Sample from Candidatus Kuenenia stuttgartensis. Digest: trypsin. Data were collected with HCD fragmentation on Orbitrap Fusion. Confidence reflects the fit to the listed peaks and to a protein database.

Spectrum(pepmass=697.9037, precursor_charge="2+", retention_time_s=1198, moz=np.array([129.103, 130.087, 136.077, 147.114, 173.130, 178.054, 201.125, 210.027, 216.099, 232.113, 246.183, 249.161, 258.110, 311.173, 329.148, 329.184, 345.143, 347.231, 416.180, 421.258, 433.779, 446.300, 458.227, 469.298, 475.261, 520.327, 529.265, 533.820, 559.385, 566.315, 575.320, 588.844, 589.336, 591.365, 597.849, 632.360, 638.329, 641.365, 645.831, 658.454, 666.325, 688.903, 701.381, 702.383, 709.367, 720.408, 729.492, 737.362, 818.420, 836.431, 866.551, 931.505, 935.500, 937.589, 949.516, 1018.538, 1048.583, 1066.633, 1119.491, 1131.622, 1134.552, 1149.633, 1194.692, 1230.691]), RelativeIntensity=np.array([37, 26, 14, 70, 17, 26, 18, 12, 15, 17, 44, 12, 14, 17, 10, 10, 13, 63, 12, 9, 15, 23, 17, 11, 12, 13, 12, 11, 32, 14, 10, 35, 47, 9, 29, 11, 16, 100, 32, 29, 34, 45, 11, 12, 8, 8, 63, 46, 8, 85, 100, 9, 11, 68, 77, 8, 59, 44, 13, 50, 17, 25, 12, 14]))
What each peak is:
  147.114 y(1) +K
  246.183 y(2) +V
  347.231 y(3) +T
  446.300 y(4) +V
  559.385 y(5) +L
  658.454 y(6) +V
  729.492 y(7) +A
  866.551 y(8) +H
  433.779 y(8)^2
  937.589 y(9) +A
  469.298 y(9)^2
  1066.633 y(10) +E
  533.820 y(10)^2
  1194.692 y(11) +Q
  597.849 y(11)^2
  641.365 y(12)^2 +S
  201.125 b(2) +LS
  329.184 b(3) +Q
  458.227 b(4) +E
  529.265 b(5) +A
  666.325 b(6) +H
  737.362 b(7) +A
  836.431 b(8) +V
  949.516 b(9) +L
  475.261 b(9)^2
  1048.583 b(10) +V
  1149.633 b(11) +T
  575.320 b(11)^2
  129.103 y(1)-H2O
  130.087 y(1)-NH3
  588.844 y(11)-H2O^2
  589.336 y(11)-NH3^2
  632.360 y(12)-H2O^2
  311.173 b(3)-H2O
  818.420 b(8)-H2O
  931.505 b(9)-H2O
  1131.622 b(11)-H2O
  566.315 b(11)-H2O^2
  1230.691 b(12)-H2O
  173.130 a(2)
  638.329 a(6)
  709.367 a(7)
  688.903 precursor-H2O^2
  216.099 SQ internal
  258.110 QE internal
  329.148 QEA internal
  345.143 SQE internal
  416.180 SQEA internal
  421.258 HAVL internal
Possible sequences: {"LSQEAHAVLVTVK": "confident"}
Molecular formula: C62H107N17O19 | Share of listed intensity explained: 88% | Cleavages seen: 12 of 12 | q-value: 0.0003 | Protein: SPFH domain / Band 7 family protein (KsCSTR_06150, Q1PZW6) | Taxon: Kuenenia stuttgartiensis | Measured neutral mass: 1393.793 Da | Order not fixed by the main ion series: none